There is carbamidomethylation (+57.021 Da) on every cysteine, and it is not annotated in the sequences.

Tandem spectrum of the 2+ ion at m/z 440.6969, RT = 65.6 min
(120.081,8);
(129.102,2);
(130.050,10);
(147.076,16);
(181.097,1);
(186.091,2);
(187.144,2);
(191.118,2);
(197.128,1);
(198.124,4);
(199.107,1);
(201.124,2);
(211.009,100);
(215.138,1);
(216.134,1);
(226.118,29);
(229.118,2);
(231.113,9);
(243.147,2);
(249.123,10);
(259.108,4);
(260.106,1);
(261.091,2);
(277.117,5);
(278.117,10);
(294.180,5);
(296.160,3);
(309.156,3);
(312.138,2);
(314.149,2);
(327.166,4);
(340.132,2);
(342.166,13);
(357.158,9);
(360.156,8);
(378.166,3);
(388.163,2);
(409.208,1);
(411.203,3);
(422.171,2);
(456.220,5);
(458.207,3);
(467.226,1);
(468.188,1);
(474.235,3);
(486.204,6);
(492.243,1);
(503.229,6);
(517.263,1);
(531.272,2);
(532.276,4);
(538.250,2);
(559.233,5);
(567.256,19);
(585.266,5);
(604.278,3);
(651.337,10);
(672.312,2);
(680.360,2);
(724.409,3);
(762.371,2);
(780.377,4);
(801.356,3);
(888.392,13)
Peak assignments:
  147.08 y1 +Q
  278.12 y2 +M
  503.23 y4 +PQ
  604.28 y5 +T
  277.12 b2 +EF
  378.17 b3 +T
  130.05 y1-NH3
  260.11 y2-H2O
  261.09 y2-NH3
  388.16 y3-H2O
  486.20 y4-NH3
  259.11 b2-H2O
  360.16 b3-H2O
  585.27 b5-H2O
  249.12 a2
  309.16 int. TPQ-H2O
  327.17 int. TPQ
  357.16 int. PQM
  458.21 int. TPQM
  474.24 int. FTPQ
  120.08 immonium F
Putative peptide: EFTPQMQ
Posterior probability: 90%
Modifications: none
Molecular formula: C38H57N9O13S
Calculated monoisotopic mass: 879.3797 Da
Share of listed intensity explained: 31%
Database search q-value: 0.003
Source protein: Hemoglobin subunit delta (HBD, P02042)
Position in protein: 122-128
Organism: Homo sapiens
Residues the ladder does not order: E1-F2, P4-Q5

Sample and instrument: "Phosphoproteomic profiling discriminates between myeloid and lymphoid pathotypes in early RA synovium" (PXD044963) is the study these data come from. Organism of origin: Homo sapiens. Pilot study testing whether label-free phosphoproteome and total proteome profiling of small pre-treatment synovial biopsies from treatment-naive early rheumatoid arthritis patients can distinguish histological pathotypes and active kinase signalling. Eight biopsies were analysed, four of lymphoid and four of myeloid pathotype, and phosphosites were also correlated with clinical scores. Sample details: material: synovial tissue biopsy; clinical group: rheumatoid arthritis, myeloid pathotype; treatment: none (treatment-naive); extract: total proteome. The sample was digested using trypsin. Spectrometer: Q Exactive.